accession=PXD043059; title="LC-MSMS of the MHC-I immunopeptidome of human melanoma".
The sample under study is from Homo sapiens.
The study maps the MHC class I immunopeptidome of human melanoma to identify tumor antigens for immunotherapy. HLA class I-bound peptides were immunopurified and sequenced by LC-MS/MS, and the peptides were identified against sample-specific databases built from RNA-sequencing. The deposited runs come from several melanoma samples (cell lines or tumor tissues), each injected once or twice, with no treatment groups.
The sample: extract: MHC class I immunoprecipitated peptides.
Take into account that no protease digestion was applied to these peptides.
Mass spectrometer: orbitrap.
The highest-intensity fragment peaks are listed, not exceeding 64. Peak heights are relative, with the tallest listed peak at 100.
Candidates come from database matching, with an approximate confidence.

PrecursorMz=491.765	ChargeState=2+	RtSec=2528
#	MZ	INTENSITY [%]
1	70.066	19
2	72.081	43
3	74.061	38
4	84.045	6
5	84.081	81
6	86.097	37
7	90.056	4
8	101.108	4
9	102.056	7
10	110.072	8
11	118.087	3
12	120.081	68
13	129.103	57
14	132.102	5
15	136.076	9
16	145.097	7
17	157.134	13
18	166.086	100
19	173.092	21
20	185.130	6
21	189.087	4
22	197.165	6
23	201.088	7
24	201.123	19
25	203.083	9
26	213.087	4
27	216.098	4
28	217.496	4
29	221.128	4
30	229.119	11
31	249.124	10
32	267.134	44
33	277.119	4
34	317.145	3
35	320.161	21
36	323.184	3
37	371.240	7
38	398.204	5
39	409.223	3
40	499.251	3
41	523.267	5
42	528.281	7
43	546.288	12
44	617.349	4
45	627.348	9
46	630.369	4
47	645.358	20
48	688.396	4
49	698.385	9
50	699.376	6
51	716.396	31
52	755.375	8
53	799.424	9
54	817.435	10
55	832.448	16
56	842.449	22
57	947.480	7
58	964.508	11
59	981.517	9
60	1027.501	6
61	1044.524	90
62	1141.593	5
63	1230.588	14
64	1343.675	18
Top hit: KTSQTVATF [99%]
Chemical formula: C43H71N11O15 | Monoisotopic mass: 981.5131 Da | Share of listed intensity explained: 52% | Cleavages seen: 4 of 8 | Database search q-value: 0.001 | Protein: Thimet oligopeptidase (THOP1, P52888) | Location: 286-294 | Organism: Homo sapiens | Neutral mass: 981.515 Da
Annotation:
166.086	y1
267.134	y2
546.288	b5
645.358	b6
323.184	b6++
716.396	b7
817.435	b8
409.223	b8++
249.124	y2-H2O
320.161	y3-H2O
528.281	b5-H2O
627.348	b6-H2O
698.385	b7-H2O
699.376	b7-NH3
799.424	b8-H2O
101.108	a1
688.396	a7
317.145	TSQ internal
72.081	immonium V
74.061	immonium T
84.045	immonium Q-NH3
84.081	immonium K-NH3
120.081	immonium F